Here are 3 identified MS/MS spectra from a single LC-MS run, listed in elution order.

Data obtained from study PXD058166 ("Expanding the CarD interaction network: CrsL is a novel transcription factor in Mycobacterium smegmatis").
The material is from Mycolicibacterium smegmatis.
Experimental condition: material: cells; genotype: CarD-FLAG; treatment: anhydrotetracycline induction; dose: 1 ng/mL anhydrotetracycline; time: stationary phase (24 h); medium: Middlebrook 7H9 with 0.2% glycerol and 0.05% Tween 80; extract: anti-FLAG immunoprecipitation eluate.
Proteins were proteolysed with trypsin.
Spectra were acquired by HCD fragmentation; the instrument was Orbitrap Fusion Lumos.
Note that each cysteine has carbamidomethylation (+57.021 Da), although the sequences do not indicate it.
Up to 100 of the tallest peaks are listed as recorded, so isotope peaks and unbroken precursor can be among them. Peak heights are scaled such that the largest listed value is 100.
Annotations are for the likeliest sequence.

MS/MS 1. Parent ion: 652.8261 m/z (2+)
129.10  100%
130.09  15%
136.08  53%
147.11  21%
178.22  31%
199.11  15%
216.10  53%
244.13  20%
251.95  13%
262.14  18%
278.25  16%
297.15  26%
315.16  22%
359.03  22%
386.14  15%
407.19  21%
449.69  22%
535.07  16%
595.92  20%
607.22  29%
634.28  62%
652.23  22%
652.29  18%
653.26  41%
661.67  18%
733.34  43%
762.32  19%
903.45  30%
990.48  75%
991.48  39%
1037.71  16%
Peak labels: y6 634.28, y7 +V 733.34, y9 +GI 903.45, y10 +S 990.48, b2 +NT 216.10, b3 +V 315.16, b3-H2O 297.15, VSG internal 244.13, y10 isotope 991.48
Peptide: NTVSGIVGGEESR
Est. probability: 0.90
Chemical formula: C52H89N17O22; Calculated mass: 1303.6368 Da; Intensity explained: 40%; Bonds covered: 5 of 12; Order taken from the database: N1-T2, G5-I6, G8-R13

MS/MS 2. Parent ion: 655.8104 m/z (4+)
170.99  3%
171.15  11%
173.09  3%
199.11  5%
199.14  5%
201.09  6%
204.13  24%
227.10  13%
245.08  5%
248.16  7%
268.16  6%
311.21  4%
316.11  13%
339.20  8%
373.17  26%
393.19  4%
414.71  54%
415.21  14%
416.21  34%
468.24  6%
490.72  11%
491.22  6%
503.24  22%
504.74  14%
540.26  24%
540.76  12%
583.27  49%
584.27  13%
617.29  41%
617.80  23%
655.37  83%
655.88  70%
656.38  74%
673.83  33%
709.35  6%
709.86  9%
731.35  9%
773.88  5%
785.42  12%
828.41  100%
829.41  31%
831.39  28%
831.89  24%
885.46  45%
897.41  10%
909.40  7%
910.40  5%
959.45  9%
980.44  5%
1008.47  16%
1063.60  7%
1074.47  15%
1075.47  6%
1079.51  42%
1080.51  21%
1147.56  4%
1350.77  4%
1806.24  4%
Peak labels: y2 +GK 204.13, y4 +PD 416.21, y5 +S 503.24, y7 +EV 731.35, y8 +P 828.41, y8++ 414.71, y9 +M 959.45, y10 +D 1074.47, b9 909.40, b10 +V 1008.47, b10++ 504.74, b11 +A 1079.51, b11++ 540.26, b13++ +PG 617.29, b14++ +L 673.83, b15++ +A 709.35, b16++ +E 773.88, b17++ +D 831.39, AE-CO internal 173.09, PE-CO internal 199.11, AE internal 201.09, PE internal 227.10, ED internal 245.08, VAP internal 268.16, GEE internal 316.11, APGL internal 339.20, PGLAE internal 468.24, PGLAED internal 583.27, y8++ isotope 415.21, b11++ isotope 540.76, PGLAED internal isotope 584.27, b13++ isotope 617.80, b15++ isotope 709.86, y8 isotope 829.41, b17++ isotope 831.89, b9 isotope 910.40, y10 isotope 1075.47, b11 isotope 1080.51
Peptide: HAKGEEGAEVAPGLAEDMPEVSPDGK
Est. probability: 0.99
Chemical formula: C110H174N30O42S; Calculated mass: 2619.2123 Da; Intensity explained: 66%; Bonds covered: 13 of 25; Order taken from the database: H1-E9, P12-G13, E20-V21, P23-D24, G25-K26

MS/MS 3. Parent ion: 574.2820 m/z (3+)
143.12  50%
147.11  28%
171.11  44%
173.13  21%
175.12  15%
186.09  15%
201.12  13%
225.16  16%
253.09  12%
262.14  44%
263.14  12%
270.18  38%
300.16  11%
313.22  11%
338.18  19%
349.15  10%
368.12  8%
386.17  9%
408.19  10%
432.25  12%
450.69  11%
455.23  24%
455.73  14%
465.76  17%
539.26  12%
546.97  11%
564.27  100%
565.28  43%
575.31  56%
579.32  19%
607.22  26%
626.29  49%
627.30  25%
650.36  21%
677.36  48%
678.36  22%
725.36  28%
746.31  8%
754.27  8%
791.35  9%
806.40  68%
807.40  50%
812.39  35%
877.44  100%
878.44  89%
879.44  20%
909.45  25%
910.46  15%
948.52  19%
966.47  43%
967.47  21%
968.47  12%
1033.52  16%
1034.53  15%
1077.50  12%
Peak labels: y1 +K 147.11, y5 626.29, y6 +V 725.36, y8++ +PS 455.23, y9 +G 966.47, b2 +GL 171.11, b9 812.39, b10 +P 909.45, y10-NH3 1077.50, b4-H2O 338.18, a2 143.12, ANY internal 349.15, NDGV internal 386.17, y8++ isotope 455.73, y5 isotope 627.30, b10 isotope 910.46, y9 isotope 967.47
Peptide: GLANDGVQGPSVANYMK
Est. probability: 0.90
Chemical formula: C73H117N21O25S; Calculated mass: 1719.8250 Da; Intensity explained: 30%; Bonds covered: 7 of 16; Order taken from the database: G1-L2, A3-Q8, A13-M16
Probable co-eluting peptide: LGVAELPEYR [z=2] - y1 175.12, b3 270.18, y4 564.27, y5 677.36, y6 806.40, y7 877.44, y9 1033.52